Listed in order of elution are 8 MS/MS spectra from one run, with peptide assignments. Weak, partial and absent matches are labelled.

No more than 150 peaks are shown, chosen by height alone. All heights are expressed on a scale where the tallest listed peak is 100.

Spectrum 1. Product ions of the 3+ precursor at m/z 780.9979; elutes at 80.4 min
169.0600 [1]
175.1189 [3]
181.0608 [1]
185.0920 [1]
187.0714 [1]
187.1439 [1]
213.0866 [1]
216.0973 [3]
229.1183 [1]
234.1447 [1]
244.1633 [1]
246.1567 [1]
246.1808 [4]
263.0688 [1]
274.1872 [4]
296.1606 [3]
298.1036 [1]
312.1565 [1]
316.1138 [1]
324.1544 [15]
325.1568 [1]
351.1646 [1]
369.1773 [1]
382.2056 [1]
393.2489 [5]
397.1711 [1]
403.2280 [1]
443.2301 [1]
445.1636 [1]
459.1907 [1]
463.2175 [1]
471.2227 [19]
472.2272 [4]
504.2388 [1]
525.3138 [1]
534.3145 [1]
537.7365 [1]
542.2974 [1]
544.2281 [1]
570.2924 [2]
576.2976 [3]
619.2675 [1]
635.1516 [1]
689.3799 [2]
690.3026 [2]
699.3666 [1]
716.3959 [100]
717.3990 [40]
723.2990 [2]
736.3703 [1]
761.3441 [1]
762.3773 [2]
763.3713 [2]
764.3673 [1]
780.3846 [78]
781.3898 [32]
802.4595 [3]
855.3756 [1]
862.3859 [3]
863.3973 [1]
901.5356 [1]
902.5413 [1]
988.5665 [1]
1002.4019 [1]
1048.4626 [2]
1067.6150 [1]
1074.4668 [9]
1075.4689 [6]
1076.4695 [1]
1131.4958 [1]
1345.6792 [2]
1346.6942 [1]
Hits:
1. EGEVEPVDM[Oxidation]YTPDTAADEEAR via the M+1 peak	0.60
Observed mass: 2339.972 Da (M+1 peak)
Fragment ions: y1 175.12; y2 246.16; y4 504.24; y5 619.27; y6 690.30; y7 761.34; y8 862.39; y10 1074.47; y10++ 537.74; b2 187.07; b3 316.11; b5 544.23; b8 855.38; b9 1002.40; b2-H2O 169.06; b3-H2O 298.10; b4-H2O 397.17; y10 isotope 1075.47; y10 2nd isotope 1076.47

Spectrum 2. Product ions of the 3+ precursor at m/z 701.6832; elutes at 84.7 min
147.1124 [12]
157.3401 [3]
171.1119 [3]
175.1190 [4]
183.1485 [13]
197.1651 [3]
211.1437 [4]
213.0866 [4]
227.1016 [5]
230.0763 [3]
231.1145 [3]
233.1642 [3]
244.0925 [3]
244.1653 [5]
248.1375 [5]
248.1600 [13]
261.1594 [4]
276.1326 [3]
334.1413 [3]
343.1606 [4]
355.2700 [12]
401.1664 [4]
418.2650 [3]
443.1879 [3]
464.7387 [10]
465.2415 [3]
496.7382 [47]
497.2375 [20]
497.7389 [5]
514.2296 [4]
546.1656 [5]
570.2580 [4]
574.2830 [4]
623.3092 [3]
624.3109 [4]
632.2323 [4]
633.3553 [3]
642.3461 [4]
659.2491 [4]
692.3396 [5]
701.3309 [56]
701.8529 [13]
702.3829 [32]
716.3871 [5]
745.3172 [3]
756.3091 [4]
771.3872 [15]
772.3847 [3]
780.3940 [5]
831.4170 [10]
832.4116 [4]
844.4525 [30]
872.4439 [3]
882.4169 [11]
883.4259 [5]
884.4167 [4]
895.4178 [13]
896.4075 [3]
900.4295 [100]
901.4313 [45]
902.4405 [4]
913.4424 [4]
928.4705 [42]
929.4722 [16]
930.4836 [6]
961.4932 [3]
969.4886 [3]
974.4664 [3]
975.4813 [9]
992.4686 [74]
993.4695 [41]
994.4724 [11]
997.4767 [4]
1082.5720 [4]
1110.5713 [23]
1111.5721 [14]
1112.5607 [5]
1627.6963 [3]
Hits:
1. KLLN[Deamidated]GDEEPLPDM[Oxidation]NTGITK via the M+1 peak	0.90
Chemical formula: C89H148N22O34S; Theoretical neutral mass: 2101.0249 Da; Observed mass: 2102.028 Da (M+1 peak)
Fragment ions: y1 147.11; y2 248.16; y4 418.27; y6 633.36; y7 780.39; y8 895.42; y9 992.47; y9++ 496.74; b3 355.27; b6 642.35; b7 771.39; b8 900.43; b9 997.48; b10 1110.57; y8-CH4SO 831.42; y9-CH4SO 928.47; y9-H2O 974.47; y9-CH4SO++ 464.74; b8-H2O 882.42; a9 969.49; a10 1082.57; int(GI) 171.11; int(PL-CO) 183.15; int(PL) 211.14; int(PD) 213.09; int(EP) 227.10; int(LN[Deamidated]GD) 401.17; int(PLPDM[Oxidation]) 570.26; int(PDM[Oxidation]NTG) 632.23; y9-CH4SO++ isotope 465.24; y9++ isotope 497.24; y9++ 2nd isotope 497.74; b7 isotope 772.38; b8-H2O isotope 883.43; b8 isotope 901.43; b8 2nd isotope 902.44; y9-CH4SO isotope 929.47; y9-CH4SO 2nd isotope 930.48; y9 isotope 993.47; y9 2nd isotope 994.47; b10 isotope 1111.57

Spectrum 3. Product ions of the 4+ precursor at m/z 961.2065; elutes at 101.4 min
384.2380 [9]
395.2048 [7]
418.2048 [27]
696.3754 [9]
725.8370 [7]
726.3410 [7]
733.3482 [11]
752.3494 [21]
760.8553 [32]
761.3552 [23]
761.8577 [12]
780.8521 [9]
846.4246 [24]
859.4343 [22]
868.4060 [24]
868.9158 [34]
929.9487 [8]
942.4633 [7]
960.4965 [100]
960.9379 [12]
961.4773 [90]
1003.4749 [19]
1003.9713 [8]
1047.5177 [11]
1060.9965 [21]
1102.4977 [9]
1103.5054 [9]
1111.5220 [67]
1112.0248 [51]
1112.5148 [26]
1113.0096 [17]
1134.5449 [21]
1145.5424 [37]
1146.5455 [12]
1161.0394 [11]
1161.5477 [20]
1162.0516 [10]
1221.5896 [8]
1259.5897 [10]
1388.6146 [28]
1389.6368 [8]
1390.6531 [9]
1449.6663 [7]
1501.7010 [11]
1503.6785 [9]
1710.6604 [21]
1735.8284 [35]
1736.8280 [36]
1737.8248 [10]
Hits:
1. GGIRPNTYTSSSNNAVTN[Deamidated]GNVPHIENPSDLSLDENR via the M+1 peak	0.90
Chemical formula: C158H250N50O62; Theoretical neutral mass: 3839.7947 Da; Observed mass: 3840.797 Da (M+1 peak)
Fragment ions: y3 418.20; y6 733.35; y7 846.42; y10 1145.54; y11 1259.59; y12 1388.61; y13 1501.70; y15 1735.83; y15++ 868.41; y18++ 1003.47; y19++ 1061.00; y20++ 1111.52; y21++ 1161.04; b4 384.24; b7 696.38; b8 859.43; b10 1047.52; b11 1134.54; b12 1221.59; b14 1449.67; b15++ 760.86; b32+++ 1103.51; y20-H2O++ 1102.50; b9-H2O 942.46; b15-NH3 1503.68; b15-NH3++ 752.35; b23-H2O++ 1161.55; b15++ isotope 761.36; b15++ 2nd isotope 761.86; y18++ isotope 1003.97; y20++ isotope 1112.02; y10 isotope 1146.55; b23-H2O++ isotope 1162.05; y15 isotope 1736.83; y15 2nd isotope 1737.82

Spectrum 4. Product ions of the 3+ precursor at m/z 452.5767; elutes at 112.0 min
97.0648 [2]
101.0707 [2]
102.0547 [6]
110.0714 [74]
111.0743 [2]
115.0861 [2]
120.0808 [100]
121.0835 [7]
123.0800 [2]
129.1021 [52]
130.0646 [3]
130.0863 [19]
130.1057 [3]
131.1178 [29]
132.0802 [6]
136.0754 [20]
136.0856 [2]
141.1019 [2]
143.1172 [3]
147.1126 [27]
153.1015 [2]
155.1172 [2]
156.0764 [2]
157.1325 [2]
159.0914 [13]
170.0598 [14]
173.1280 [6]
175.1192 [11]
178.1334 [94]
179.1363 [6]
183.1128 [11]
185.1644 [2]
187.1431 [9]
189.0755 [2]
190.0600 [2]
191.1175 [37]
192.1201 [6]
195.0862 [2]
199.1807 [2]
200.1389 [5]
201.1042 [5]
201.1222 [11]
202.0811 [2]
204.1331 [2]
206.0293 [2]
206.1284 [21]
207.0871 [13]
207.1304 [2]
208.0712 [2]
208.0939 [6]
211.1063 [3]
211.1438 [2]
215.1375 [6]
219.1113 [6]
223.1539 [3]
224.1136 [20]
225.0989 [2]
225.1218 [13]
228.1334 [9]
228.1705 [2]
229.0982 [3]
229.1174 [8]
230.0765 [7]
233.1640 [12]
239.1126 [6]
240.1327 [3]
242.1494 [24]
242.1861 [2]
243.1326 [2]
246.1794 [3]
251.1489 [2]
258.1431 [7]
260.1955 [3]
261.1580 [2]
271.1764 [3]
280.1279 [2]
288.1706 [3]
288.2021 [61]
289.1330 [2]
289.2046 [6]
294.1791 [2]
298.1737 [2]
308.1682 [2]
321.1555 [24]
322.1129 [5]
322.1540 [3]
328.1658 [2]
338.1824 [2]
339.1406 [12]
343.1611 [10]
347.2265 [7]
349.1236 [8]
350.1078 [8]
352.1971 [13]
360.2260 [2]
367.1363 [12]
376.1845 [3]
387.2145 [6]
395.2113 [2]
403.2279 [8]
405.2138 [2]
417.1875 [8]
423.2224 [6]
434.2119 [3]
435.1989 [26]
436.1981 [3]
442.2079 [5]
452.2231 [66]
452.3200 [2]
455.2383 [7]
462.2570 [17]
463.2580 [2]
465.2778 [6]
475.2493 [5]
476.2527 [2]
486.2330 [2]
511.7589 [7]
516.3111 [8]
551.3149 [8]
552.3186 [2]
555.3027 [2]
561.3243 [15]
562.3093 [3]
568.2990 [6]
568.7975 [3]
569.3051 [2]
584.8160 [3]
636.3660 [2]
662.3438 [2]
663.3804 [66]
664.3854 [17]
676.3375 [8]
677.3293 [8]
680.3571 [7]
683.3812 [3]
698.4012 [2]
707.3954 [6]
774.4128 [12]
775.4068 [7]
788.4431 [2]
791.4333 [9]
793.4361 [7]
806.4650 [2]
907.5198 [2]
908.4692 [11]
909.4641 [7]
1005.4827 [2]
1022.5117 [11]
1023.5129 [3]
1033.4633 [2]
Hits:
1. AFLNDIEKFEK via the M+2 peak	0.99
Chemical formula: C63H96N14O19; Theoretical neutral mass: 1352.6976 Da; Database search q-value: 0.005; Observed mass: 1354.708 Da (M+2 peak)
Fragment ions: y1 147.11; y3 423.22; y4 551.31; y5 680.36; y6 793.44; y7 908.47; y8 1022.51; y8++ 511.76; y9++ 568.30; b2 219.11; y1-H2O 129.10; y1-NH3 130.09; y2-H2O 258.14; y3-H2O 405.21; y5-H2O 662.34; y8-NH3 1005.48; b2-H2O 201.10; a2 191.12; int(LND) 343.16; Imm-E 102.05; Imm-F 120.08; Imm-F isotope 121.08; y1-H2O isotope 130.11; a2 isotope 192.12; y4 isotope 552.32; y9++ isotope 568.80; y8 isotope 1023.51

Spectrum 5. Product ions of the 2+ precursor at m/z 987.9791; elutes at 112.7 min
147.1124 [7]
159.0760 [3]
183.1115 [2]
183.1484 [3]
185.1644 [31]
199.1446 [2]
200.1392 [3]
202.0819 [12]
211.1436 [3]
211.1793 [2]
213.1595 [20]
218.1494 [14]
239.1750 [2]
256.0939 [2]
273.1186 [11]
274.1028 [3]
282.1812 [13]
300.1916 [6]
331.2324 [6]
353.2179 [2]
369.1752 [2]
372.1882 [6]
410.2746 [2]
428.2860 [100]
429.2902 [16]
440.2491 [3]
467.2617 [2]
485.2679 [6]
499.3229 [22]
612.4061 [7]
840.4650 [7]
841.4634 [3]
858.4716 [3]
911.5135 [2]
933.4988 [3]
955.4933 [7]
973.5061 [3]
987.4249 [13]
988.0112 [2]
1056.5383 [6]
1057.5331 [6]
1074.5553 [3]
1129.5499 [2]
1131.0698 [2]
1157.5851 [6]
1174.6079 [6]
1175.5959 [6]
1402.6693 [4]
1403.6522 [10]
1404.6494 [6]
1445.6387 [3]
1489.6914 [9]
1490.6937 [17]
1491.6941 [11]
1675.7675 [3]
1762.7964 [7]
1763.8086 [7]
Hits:
1. QGSVISSSDSSTGFTERTK via the M+1 peak	0.75
Observed mass: 1973.944 Da (M+1 peak)
Fragment ions: y1 147.11; y13 1402.67; y14 1489.69; b3 273.12; b4 372.19; b5 485.27; b3-NH3 256.09; b5-H2O 467.26; y14 isotope 1490.69; y14 2nd isotope 1491.69

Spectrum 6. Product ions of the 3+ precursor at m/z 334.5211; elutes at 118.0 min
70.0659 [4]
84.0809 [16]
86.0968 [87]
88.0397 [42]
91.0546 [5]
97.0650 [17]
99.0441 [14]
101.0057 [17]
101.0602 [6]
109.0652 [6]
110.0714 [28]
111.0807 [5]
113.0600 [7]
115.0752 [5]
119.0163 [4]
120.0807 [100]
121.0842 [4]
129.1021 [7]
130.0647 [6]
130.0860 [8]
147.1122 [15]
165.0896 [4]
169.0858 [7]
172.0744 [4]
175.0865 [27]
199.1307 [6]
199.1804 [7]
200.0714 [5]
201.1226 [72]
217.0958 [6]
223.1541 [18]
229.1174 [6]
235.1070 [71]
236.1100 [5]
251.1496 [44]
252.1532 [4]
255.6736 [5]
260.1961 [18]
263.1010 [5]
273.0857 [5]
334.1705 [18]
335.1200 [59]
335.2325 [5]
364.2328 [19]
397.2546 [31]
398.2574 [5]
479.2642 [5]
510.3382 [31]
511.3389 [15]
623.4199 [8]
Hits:
1. DFDLLHIK via the M+1 peak	0.99
Chemical formula: C47H73N11O13; Theoretical neutral mass: 999.5389 Da; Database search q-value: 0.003; Observed mass: 1000.541 Da (M+1 peak)
Fragment ions: y1 147.11; y2 260.20; y3 397.25; y3++ 199.13; y4 510.34; y4++ 255.67; y5 623.42; b2 263.10; y1-H2O 129.10; y1-NH3 130.09; a1 88.04; a2 235.11; int(DL-CO) 201.12; int(LH-CO) 223.15; int(DL) 229.12; int(LH) 251.15; int(LLH) 364.23; Imm-K-NH3 84.08; Imm-L/I 86.10; Imm-H 110.07; Imm-F 120.08; Imm-F isotope 121.08; a2 isotope 236.11; int(LH) isotope 252.15; y3 isotope 398.26; y4 isotope 511.34

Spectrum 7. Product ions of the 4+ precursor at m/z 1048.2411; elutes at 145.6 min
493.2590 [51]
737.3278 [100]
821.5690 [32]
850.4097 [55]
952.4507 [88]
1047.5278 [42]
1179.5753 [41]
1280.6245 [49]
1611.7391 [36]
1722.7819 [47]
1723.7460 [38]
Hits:
1. DNTGNLSHIPGEWEATPATASTDVLSNETTEVIEDGSTTK via the M+2 peak	0.40
2. DNTGNLSHIPGEWEATPATASTDVLSN[Deamidated]ETTEVIEDGSTTK via the M+1 peak	0.20
The 1 Da shift has two readings: isotope or deamidation.
Observed mass: 4188.935 Da (M+2 peak)
Fragment ions (first sequence): y5 493.26; y7 737.33; y8 850.41; y11 1179.58; y12 1280.62; b9 952.45; b16 1722.78; b31-NH3++ 1611.74

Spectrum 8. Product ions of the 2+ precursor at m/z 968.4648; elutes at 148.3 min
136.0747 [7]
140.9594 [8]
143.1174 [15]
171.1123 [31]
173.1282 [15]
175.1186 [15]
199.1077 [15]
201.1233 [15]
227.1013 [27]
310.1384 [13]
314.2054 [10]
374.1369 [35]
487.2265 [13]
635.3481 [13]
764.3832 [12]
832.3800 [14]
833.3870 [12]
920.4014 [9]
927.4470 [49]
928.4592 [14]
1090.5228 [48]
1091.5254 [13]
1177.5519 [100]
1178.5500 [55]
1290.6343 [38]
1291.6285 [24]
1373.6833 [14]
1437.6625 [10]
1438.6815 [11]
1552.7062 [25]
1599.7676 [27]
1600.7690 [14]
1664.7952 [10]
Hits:
1. GITPEM[Oxidation]LSYYEEFALR via the M+1 peak	0.99
Chemical formula: C88H131N19O28S; Theoretical neutral mass: 1933.9132 Da; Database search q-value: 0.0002; Observed mass: 1934.915 Da (M+1 peak)
Fragment ions: y1 175.12; y5 635.35; y6 764.38; y7 927.45; y8 1090.52; y9 1177.55; y10 1290.63; y11 1437.66; y13++ 832.38; b2 171.11; y13-CH4SO 1599.77; a2 143.12; int(LS-CO) 173.13; int(TP) 199.11; int(LS) 201.12; int(PE) 227.10; int(PEM[Oxidation]) 374.14; Imm-Y 136.07; y8 isotope 1091.53; y9 isotope 1178.55; y10 isotope 1291.63; y13-CH4SO isotope 1600.77

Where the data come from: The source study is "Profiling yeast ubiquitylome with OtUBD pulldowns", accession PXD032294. This sample is of Saccharomyces cerevisiae origin. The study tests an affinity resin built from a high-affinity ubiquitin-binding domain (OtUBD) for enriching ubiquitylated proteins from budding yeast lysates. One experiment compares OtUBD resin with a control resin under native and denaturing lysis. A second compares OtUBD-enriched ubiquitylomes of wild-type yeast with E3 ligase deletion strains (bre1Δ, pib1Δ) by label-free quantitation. Experimental condition: material: whole cell lysate, affinity pulldown eluate; medium: YPD; time: mid-exponential phase. Digestion: trypsin. Which instrument? Q Exactive.